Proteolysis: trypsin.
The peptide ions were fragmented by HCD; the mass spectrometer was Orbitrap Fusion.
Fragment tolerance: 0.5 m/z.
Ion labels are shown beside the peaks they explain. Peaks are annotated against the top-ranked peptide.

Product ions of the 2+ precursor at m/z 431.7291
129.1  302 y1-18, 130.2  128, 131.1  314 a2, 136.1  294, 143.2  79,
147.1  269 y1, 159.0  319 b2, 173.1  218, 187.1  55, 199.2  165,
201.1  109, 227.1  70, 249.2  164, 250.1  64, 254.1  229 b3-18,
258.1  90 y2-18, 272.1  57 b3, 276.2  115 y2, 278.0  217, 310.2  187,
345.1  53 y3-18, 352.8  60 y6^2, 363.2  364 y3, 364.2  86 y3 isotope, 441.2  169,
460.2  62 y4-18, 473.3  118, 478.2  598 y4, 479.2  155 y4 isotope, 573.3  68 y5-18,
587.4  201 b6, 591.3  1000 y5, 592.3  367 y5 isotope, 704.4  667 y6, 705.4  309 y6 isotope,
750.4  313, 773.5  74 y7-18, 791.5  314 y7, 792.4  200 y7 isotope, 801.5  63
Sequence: ASLLDSEK (firm)
Elemental formula: C36H63N9O15
Precursor error: -0.8 ppm
Bond coverage: 7 of 7
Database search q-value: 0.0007
Residues whose order the peaks leave open: none